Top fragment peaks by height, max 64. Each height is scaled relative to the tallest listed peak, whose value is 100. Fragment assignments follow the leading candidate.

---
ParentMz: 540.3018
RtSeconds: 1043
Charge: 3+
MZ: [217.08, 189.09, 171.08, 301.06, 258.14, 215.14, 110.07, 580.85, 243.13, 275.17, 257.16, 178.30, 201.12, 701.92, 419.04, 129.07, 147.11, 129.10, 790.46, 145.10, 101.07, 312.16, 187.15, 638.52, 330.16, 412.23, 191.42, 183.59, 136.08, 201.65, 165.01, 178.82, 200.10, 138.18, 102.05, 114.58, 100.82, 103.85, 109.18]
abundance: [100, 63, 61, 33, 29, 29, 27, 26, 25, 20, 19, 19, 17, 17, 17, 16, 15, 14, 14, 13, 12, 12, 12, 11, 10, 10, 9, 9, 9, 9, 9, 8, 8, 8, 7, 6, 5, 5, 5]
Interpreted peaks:
147.11 y1 +K
275.17 y2 +Q
412.23 y3 +H
790.46 y7
580.85 y10²⁺ +LTR
701.92 y12²⁺ +LE
217.08 b2 +TD
330.16 b3 +L
129.10 y1-H2O
257.16 y2-H2O
258.14 y2-NH3
312.16 b3-H2O
189.09 a2
187.15 internal LT-CO
215.14 internal LT
243.13 internal LE
101.07 imm(Q)
102.05 imm(E)
110.07 imm(H)
Candidate sequences:
* TDLELTRPPIAHQK, 0.99
Modified residues: none; Monoisotopic mass: 1617.8839 Da; Error: -0.2 ppm; Intensity explained: 62%; Backbone bonds with an ion: 7 of 13; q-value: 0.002

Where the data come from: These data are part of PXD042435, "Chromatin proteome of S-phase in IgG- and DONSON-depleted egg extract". The sample analysed here came from Xenopus laevis. Conditions of this sample: material: egg extract replicating chromatin; fraction: band 03. Proteins were subjected to digestion with trypsin. Spectrometer: Orbitrap Fusion Lumos.